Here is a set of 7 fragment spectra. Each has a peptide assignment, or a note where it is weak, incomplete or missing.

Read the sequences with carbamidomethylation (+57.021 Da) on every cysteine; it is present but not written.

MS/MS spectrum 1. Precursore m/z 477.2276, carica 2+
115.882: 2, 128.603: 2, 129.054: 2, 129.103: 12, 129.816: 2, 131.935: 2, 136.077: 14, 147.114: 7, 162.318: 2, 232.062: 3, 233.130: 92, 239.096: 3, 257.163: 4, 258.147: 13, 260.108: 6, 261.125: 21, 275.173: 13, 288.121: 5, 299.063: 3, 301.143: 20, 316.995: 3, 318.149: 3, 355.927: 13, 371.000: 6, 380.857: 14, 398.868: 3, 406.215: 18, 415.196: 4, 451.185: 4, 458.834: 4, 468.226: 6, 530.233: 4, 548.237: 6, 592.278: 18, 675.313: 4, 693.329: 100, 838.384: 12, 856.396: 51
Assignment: PYTADMQK, probability 99%
Precursor error: +8.6 ppm | Backbone bonds with an ion: 6 of 7 | Protein: Sialate:O-sulfotransferase 2 (WSCD2, Q2TBF2) | Protein positions: 530-537 | Organism: Homo sapiens | Measured neutral mass: 952.441 Da
Peak labels: 693.329: y6, 233.130: a2, 856.396: y7, 261.125: b2, 406.215: y3, 592.278: y5, 136.077: imm(Y), 258.147: y2-17, 275.173: y2, 129.103: y1-18, 838.384: y7-18, 147.114: y1, 468.226: prec-18^2+, 260.108: int MQ, 548.237: b5, 288.121: int TAD, 415.196: b4-18, 675.313: y6-18, 257.163: y2-18, 451.185: int YTAD, 530.233: b5-18

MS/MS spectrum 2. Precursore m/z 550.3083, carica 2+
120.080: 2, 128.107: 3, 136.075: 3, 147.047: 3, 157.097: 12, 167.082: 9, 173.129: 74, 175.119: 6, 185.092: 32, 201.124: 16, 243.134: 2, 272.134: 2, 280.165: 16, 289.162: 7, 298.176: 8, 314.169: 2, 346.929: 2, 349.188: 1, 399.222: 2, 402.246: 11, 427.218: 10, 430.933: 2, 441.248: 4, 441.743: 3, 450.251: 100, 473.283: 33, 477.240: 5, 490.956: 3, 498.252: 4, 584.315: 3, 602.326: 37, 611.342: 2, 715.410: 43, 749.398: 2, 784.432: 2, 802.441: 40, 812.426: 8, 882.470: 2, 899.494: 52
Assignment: SIPSLEALNR, probability 99%
Precursor error: -1.2 ppm | Backbone bonds with an ion: 8 of 9 | Measured neutral mass: 1098.602 Da
Peak labels: 450.251: y8^2+, 173.129: a2, 899.494: y8, 715.410: y6, 802.441: y7, 602.326: y5, 473.283: y4, 185.092: int PS, 201.124: b2, 280.165: b3-18, 157.097: int PS-28, 402.246: y3, 427.218: int PSLE, 167.082: int PS-18, 298.176: b3, 289.162: y2, 175.119: y1, 441.248: y8-18^2+, 498.252: int PSLEA, 584.315: y5-18, 272.134: y2-17, 784.432: y7-18, 611.342: int PSLEAL, 314.169: int LEA, 243.134: int LE, 882.470: y8-17

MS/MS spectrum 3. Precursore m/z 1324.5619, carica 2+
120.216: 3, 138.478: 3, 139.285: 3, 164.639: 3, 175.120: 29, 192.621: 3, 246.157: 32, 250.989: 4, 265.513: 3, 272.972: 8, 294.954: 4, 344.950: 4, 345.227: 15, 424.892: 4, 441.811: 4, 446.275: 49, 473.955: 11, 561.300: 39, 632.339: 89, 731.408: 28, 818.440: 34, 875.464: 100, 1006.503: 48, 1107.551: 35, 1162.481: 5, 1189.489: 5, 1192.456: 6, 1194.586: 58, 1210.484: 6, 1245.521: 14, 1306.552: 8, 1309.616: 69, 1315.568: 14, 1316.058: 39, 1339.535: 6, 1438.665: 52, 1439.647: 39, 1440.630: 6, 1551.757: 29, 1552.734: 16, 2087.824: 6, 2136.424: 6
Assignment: [Acetyl]-LGSCSSSSECLEDSTMGSVADTVAR, probability 99%
Precursor error: +1.7 ppm | Backbone bonds with an ion: 14 of 24 | Protein: Serine/threonine-protein kinase PLK2 (PLK2, Q9NYY3) | Protein positions: 453-477 | Organism: Homo sapiens | Measured neutral mass: 2647.109 Da
Peak labels: 875.464: y9, 632.339: y6, 1309.616: y13, 1194.586: y12, 1438.665: y14, 446.275: y4, 1006.503: y10, 1316.058: prec-17^2+, 561.300: y5, 1107.551: y11, 818.440: y8, 246.157: y2, 175.120: y1, 731.408: y7, 345.227: y3, 1315.568: prec-18^2+, 2087.824: b20, 1210.484: b11, 1192.456: b11-18

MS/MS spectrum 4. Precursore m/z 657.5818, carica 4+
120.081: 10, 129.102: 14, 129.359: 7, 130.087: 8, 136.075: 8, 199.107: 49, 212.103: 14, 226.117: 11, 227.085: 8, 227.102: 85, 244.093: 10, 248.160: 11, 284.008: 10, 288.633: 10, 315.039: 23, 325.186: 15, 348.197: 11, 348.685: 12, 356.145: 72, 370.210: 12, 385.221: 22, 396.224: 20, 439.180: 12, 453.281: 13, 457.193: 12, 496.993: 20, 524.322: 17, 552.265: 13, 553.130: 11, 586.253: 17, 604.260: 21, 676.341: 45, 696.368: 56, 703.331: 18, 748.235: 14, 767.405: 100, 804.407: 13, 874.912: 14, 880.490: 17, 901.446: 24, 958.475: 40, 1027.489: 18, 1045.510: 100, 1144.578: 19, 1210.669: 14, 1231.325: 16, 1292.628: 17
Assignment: NEKPNLALPEETFVSGPQYQHTK, probability 99%
Precursor error: -1.8 ppm | Backbone bonds with an ion: 12 of 22 | Protein: Zinc finger protein 597 (ZNF597, Q96LX8) | Protein positions: 278-300 | Organism: Homo sapiens | Measured neutral mass: 2626.298 Da
Peak labels: 767.405: b7, 1045.510: y9, 227.102: int PE, 356.145: int PEE, 696.368: b6, 199.107: int PE-28, 676.341: y5, 958.475: y8, 901.446: y7, 385.221: y3, 604.260: int PEETF, 396.224: int PNLA, 1144.578: y10, 703.331: int PEETFV, 1027.489: y9-18, 880.490: b8, 325.186: int PNL, 212.103: int PN, 129.102: y1-18, 804.407: y6, 453.281: int KPNL, 457.193: int PEET, 348.685: b6^2+, 226.117: y5^3+, 248.160: y2, 244.093: b2, 120.081: imm(F), 136.075: imm(Y), 130.087: y1-17

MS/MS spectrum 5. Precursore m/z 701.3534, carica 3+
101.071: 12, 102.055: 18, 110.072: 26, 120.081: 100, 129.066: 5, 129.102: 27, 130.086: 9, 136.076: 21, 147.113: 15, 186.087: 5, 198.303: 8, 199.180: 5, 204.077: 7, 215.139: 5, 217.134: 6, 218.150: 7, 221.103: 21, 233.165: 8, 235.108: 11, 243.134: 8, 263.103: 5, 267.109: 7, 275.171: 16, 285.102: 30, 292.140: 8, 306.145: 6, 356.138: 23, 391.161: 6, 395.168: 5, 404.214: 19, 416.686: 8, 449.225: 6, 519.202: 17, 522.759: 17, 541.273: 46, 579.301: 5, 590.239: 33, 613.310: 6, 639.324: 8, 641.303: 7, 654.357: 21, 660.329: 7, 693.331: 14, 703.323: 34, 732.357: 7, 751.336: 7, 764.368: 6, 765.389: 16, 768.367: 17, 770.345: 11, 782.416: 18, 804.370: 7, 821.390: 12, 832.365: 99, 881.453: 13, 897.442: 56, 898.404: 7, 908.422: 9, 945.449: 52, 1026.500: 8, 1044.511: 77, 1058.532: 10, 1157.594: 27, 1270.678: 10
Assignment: M[Oxidation]HAYALELLFDQLHEGAK, probability 99%
Precursor error: +3.9 ppm | Backbone bonds with an ion: 16 of 17 | Protein: Protein-L-isoaspartate(D-aspartate) O-methyltransferase (PCMT1, P22061) | Protein positions: 64-81 | Organism: Homo sapiens | Measured neutral mass: 2101.038 Da
Peak labels: 120.081: imm(F), 832.365: b7, 1044.511: y9, 897.442: y8, 945.449: b8, 541.273: y5, 703.323: b6, 590.239: b5, 285.102: b2, 129.102: y1-18, 1157.594: y10, 110.072: imm(H), 356.138: b3, 221.103: b2-64, 654.357: y6, 136.076: imm(Y), 404.214: y4, 782.416: y7, 102.055: imm(E), 519.202: b4, 522.759: y9^2+, 768.367: b7-64, 275.171: y3, 765.389: y7-17, 147.113: y1, 881.453: b8-64, 101.071: imm(Q), 235.108: int AY, 1270.678: y11, 1058.532: b9, 130.086: y1-17, 243.134: int LE, 416.686: b7^2+, 1026.500: y9-18, 639.324: b6-64, 292.140: b3-64, 267.109: int HE, 218.150: y2, 804.370: a7, 391.161: int FDQ, 306.145: int AYA, 449.225: y8^2+, 215.139: int LE-28, 579.301: y10^2+, 263.103: int FD, 395.168: int HEGA, 129.066: int GA

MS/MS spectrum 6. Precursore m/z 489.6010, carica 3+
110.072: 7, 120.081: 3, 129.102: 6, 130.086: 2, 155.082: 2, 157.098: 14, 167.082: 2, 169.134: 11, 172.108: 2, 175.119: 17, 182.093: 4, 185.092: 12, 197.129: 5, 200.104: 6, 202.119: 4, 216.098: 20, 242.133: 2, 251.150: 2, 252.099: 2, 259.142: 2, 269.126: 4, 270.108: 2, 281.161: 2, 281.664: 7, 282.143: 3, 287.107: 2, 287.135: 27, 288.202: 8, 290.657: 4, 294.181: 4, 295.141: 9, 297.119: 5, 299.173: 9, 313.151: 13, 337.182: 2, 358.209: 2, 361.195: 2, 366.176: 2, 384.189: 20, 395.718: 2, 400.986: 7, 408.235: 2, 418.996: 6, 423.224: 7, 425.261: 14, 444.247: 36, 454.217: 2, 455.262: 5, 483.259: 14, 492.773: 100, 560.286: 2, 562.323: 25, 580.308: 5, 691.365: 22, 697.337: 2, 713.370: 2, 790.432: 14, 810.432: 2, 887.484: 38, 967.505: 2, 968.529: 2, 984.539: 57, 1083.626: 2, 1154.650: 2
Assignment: PSQAVPPVEHHLR, probability 99%
Precursor error: +1.5 ppm | Backbone bonds with an ion: 11 of 12 | Protein: Hexosaminidase D (HEXD, Q8WVB3) | Protein positions: 261-273 | Organism: Homo sapiens | Measured neutral mass: 1465.781 Da
Peak labels: 492.773: y8^2+, 984.539: y8, 887.484: y7, 444.247: y7^2+, 287.135: int SQA, 562.323: y4, 691.365: y5, 384.189: b4, 216.098: int SQ, 175.119: y1, 425.261: y3, 157.098: a2, 483.259: b5, 790.432: y6, 313.151: b3, 185.092: b2, 169.134: int VP-28, 295.141: b3-18, 299.173: int QAV, 288.202: y2, 281.664: y4^2+, 423.224: int PPVE, 110.072: imm(H), 200.104: int QA, 197.129: int VP, 580.308: b6, 455.262: a5, 294.181: int VPP, 269.126: int SQA-18, 560.286: int PPVEH, 337.182: y5-18^2+, 408.235: y3-17, 366.176: b4-18, 395.718: y6^2+, 1154.650: y10, 713.370: int PVEHHL, 251.150: int HL, 172.108: int QA-28, 167.082: b2-18, 967.505: y8-17

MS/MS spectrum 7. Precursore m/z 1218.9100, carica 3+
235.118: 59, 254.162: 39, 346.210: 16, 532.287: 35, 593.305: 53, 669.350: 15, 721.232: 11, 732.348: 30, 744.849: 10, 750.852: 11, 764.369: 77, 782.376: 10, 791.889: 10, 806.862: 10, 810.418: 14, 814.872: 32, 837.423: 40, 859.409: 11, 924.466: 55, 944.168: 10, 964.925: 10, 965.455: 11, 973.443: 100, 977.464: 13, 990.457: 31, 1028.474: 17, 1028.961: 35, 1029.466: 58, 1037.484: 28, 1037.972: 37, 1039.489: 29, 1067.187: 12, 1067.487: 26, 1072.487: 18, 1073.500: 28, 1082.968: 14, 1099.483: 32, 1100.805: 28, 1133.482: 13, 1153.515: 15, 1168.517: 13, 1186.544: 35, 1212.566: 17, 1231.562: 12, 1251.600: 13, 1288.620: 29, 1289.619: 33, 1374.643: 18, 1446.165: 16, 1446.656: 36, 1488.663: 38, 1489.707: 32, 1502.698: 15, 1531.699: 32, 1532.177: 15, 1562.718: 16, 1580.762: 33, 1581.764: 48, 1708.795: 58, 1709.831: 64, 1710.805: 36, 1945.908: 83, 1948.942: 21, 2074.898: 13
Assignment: PHSTAVGNPEYLNTVQ[Deamidated]PTCVNSTFDSPAHWAQK, probability 75% / PHSTAVGNPEYLN[Deamidated]TVQPTCVNSTFDSPAHWAQK, probability 20%
The doubt is over which residue is modified.
Protein: Epidermal growth factor receptor (EGFR, P00533) | Protein positions: 1128-1160 | Organism: Homo sapiens | Measured neutral mass: 3653.708 Da
Peak labels (first sequence): 973.443: y17^2+, 1945.908: y17, 764.369: b8, 1709.831: b16, 235.118: b2, 1029.466: y18-17^2+, 924.466: y8, 593.305: b6, 1581.764: b15 M+1, 837.423: y7, 1488.663: y13, 1037.972: y18^2+, 1710.805: y31^2+, 1446.656: y25^2+ M+1, 1186.544: y10, 1028.961: y18-18^2+, 532.287: y4, 1580.762: b15, 1531.699: y27^2+, 990.457: b10, 732.348: b14-18^2+, 1039.489: y9, 1374.643: y12, 1446.165: y25^2+, 346.210: y3, 669.350: y5, 1153.515: b11, 1251.600: y22^2+, 2074.898: y18, 782.376: b15-17^2+, 964.925: y17-17^2+, 744.849: y13^2+

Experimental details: Organism: Homo sapiens. Fragmented by HCD.